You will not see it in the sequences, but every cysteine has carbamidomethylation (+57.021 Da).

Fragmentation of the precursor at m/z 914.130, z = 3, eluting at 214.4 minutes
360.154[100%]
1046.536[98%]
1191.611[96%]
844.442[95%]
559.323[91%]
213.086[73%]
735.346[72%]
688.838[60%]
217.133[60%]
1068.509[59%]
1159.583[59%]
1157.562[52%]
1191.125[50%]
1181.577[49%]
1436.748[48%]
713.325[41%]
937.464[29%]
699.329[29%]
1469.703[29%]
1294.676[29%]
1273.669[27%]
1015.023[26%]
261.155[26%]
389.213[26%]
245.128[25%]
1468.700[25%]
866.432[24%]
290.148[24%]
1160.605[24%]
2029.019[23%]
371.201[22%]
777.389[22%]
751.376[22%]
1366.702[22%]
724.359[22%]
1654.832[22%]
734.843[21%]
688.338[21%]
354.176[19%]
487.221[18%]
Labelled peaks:
360.154: b3
559.323: y5
213.086: PD internal
217.133: a2
1068.509: y10
1157.562: b11
1191.125: y23++
1436.748: y14
713.325: b7
937.464: y9
1294.676: y12
261.155: y2
389.213: y3
245.128: b2
866.432: y8
290.148: AFA internal
371.201: y3-H2O
354.176: PAAN internal
Likeliest peptide: FPDPAANPYLAFAALLMAGLDGIQNK and a sodium ion in place of a proton (+21.982 Da), position not fixed by the fragments
Match confidence: very likely
Runners-up: none
Protein match: Glutamine synthetase (glnA, Q9HU65) | Residues: 361-386 | Organism: Pseudomonas aeruginosa | Measured neutral mass: 2739.368 Da

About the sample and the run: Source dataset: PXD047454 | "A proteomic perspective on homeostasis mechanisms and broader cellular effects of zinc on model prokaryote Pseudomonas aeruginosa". Material from Pseudomonas aeruginosa PAO1 was analysed. Experimental condition: material: cells; medium: M9 minimal medium; time: 16 h (mid-log phase). Proteolysis: trypsin. The mass spectrometer used for acquisition was Q Exactive.